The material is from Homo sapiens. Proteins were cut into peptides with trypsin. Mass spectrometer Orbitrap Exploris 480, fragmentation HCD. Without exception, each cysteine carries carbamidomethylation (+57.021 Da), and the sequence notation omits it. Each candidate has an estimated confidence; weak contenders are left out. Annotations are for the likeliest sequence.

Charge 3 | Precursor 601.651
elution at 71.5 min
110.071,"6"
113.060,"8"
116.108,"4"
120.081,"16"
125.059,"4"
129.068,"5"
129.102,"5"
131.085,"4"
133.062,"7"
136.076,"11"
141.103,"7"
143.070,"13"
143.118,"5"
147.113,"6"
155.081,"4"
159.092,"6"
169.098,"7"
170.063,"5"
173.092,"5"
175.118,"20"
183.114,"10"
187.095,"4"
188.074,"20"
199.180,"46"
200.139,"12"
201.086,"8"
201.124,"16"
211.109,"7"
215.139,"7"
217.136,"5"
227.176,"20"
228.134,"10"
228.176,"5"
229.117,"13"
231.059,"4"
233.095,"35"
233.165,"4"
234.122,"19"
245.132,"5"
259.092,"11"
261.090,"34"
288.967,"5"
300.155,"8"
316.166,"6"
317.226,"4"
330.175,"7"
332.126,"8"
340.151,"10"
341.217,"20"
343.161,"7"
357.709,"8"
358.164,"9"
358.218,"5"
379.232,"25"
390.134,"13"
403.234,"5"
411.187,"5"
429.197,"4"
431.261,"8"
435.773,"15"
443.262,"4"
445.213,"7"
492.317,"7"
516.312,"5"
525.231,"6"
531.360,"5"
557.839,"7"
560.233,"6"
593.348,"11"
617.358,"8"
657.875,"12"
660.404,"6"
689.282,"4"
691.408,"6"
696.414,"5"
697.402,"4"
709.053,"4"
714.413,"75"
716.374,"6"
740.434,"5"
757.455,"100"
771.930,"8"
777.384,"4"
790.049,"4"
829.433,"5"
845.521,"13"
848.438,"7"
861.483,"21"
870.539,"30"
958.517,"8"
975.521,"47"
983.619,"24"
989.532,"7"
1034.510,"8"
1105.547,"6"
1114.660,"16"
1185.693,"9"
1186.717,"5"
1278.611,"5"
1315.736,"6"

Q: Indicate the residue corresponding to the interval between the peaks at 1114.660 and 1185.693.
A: The difference is 71.033, which corresponds to alanine (A), residue mass 71.037.

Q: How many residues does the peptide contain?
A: The peptide has 15 residues.

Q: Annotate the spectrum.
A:
ion	m/z
y1	175.12
a2	233.10
b2	261.09
int VEA	300.16
int AML	316.17
y2	317.23
int EAM	332.13
int MLL	358.22
y6++	379.23
b3	390.13
int EVEA	429.20
y7++	435.77
int EAML	445.21
y8++	492.32
y4	531.36
y9++	557.84
y10++	593.35
y11++	657.88
y5	660.40
b6	689.28
y6-NH3	740.43
y6	757.46
y13++	771.93
y7	870.54
y8	983.62
y9	1114.66
y10	1185.69

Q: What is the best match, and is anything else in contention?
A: MEEVEAMLLPETLK[Methyl]R
Conf.: 90%
Competing matches: none found

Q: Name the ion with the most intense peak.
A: The peak at m/z 757.455 belongs to y6, i.e. the last 6 residues (PETLKR), charge 1+.